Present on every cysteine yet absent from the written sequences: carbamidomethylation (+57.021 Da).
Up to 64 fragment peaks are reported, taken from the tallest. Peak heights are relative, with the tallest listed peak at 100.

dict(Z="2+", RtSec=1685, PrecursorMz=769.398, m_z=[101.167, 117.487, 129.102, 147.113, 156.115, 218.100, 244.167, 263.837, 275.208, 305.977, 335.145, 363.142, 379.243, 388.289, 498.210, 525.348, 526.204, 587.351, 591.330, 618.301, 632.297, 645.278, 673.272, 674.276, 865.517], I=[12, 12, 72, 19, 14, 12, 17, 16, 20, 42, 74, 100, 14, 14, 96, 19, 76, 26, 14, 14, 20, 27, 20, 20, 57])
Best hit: (pyro)-QGGHYFPKDHLKK (0.99)
Elemental formula: C72H104N20O18
Theoretical neutral mass: 1536.7837 Da
Share of listed intensity explained: 76%
Protein match: Glycine amidinotransferase, mitochondrial (GATM, P50440)
Position in protein: 110-122
Precursor neutral mass: 1536.781 Da
Order not fixed by the main ion series: Q1-H4, P7-D9
Annotation: 147.113 [y1+], 275.208 [y2+], 388.289 [y3+], 525.348 [y4+], 865.517 [y7+], 363.142 [b4+], 526.204 [b5+], 673.272 [b6+], 632.297 [b11++], 129.102 [y1-H2O+], 335.145 [a4+], 498.210 [a5+], 645.278 [a6+], 379.243 [int HLK]

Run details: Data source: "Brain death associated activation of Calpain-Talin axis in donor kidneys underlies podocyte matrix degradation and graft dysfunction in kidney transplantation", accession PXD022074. Taxon: Homo sapiens. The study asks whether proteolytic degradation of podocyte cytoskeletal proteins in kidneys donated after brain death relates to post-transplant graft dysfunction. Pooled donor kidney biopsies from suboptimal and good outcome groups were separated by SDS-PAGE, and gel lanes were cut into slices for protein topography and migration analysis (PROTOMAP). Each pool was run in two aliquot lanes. Conditions of this sample: run type: fraction series; material: kidney cortex biopsy, pooled; fraction: gel slice 14. The protease used was trypsin. Tandem mass spectra were obtained on Q Exactive HF.